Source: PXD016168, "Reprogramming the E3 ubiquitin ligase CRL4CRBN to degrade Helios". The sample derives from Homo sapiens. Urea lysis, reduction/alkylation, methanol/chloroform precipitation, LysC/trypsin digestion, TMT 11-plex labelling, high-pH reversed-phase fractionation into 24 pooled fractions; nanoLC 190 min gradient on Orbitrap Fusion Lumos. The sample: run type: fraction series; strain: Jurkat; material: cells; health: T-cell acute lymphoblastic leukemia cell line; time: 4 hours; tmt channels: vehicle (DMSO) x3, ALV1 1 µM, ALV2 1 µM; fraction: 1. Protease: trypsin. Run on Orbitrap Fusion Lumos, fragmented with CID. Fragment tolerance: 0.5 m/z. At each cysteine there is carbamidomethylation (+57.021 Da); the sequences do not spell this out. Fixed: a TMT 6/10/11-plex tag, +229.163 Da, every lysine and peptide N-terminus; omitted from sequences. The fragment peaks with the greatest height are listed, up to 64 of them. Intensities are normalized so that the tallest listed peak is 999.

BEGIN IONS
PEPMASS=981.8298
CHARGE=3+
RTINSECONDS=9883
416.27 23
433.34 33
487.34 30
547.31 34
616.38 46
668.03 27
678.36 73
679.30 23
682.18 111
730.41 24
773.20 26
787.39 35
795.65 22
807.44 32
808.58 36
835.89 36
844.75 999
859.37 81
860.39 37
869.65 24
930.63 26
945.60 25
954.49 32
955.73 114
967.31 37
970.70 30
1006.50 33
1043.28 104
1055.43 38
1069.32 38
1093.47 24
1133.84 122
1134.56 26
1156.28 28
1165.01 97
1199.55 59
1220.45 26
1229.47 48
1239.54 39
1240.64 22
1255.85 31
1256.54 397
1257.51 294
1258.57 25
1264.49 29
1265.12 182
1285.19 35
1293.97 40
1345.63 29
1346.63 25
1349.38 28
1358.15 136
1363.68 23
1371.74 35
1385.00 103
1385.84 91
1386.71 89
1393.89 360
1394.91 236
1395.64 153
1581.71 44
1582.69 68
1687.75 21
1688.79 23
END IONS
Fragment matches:
mz,ion
433.34,y2+
547.31,y3+
678.36,y4+
807.44,y5+
954.49,y6+
1055.43,y7+
1256.54,y9+
1371.74,y10+
1581.71,y12+
869.65,y13++
1043.28,y16++
1165.01,y18++
1264.49,y20++
487.34,b2+
616.38,b3+
859.37,b5+
1006.50,b6+
1093.47,b7+
682.18,b9++
1687.75,b12+
844.75,b12++
1133.84,b17++
1239.54,y9-NH3+
1345.63,b9-NH3+
679.30,y4+ isotope
1240.64,y9-NH3+ isotope
1257.51,y9+ isotope
1346.63,b9-NH3+ isotope
1688.79,b12+ isotope
Peptide matches:
1) WAENEFSLRPIDSNTFEMNGK, 0.99
Calculated monoisotopic mass: 2942.4638 Da; Error: +1.3 ppm; Explained intensity: 55%; Bond coverage: 16 of 20; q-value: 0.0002; Protein: Transcription factor ETV6 (ETV6, P41212); Position in protein: 72-92; Species: Homo sapiens